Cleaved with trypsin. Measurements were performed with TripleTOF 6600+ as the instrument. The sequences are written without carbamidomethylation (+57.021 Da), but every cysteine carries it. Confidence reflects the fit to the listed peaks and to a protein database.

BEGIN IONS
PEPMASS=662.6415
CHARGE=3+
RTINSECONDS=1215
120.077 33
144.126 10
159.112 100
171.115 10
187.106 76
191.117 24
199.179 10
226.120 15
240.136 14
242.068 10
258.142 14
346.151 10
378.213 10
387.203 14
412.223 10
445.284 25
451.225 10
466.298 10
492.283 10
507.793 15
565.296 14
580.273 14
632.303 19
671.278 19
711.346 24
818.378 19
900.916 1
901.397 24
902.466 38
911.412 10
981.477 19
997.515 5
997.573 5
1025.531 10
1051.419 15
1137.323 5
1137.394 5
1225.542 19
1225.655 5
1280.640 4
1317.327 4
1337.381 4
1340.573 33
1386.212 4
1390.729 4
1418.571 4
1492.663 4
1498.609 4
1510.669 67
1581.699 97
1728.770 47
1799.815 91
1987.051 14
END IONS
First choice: SVAFAGLDDEYDEEAARK
Estimated probability: 90%
Mods: none
Theoretical neutral mass: 1984.9014 Da
Mass error: +0.6 ppm
Explained intensity: 59%
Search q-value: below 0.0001
Fragment matches: 159.112 -> a2; 171.115 -> internal VA; 187.106 -> b2; 240.136 -> b3-H2O; 258.142 -> b3; 387.203 -> b4-H2O; 445.284 -> y4; 911.412 -> b17-H2O^2+; 981.477 -> y8; 1225.542 -> y10; 1340.573 -> y11; 1492.663 -> y13-H2O; 1510.669 -> y13; 1581.699 -> y14; 1728.770 -> y15; 1799.815 -> y16